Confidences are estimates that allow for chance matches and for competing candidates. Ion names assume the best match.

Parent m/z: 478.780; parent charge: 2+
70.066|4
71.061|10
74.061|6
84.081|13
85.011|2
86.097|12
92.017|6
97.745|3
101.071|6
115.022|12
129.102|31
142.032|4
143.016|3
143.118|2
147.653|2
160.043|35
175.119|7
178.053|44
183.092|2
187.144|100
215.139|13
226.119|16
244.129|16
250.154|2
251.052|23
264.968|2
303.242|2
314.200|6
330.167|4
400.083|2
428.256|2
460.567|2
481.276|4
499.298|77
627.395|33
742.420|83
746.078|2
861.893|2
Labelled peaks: 175.12 is y1 +R, 499.30 is y4 +PIN, 250.15 is y4 2+, 627.40 is y5 +K, 314.20 is y5 2+, 742.42 is y6 +D, 428.26 is y7 2+ +I, 215.14 is b2 +TI, 330.17 is b3 +D, 74.06 is a1, 187.14 is a2, 244.13 is internal DK, 70.07 is P immonium, 84.08 is K-NH3 immonium, 86.10 is L/I immonium
Peptide call: TIDKPINR (prob. 0.99)
Calculated monoisotopic mass: 955.5451 Da
Explained intensity: 63%
Cleavages seen: 5 of 7
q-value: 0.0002
Measured neutral mass: 955.545 Da

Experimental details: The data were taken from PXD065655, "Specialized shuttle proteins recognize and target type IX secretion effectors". The specimen is from Flavobacterium johnsoniae. Recorded for this sample: strain: CJ1827 (streptomycin-resistant derivative of ATCC 17061); material: cell lysate; medium: Casitone Yeast Extract (CYE); extract: anti-GFP co-immunoprecipitation after DSSO cross-linking. The digest was prepared with trypsin. Instrument | Q Exactive Plus. Fragment m/z values are singly charged equivalents where a charge could be assigned, and as recorded otherwise.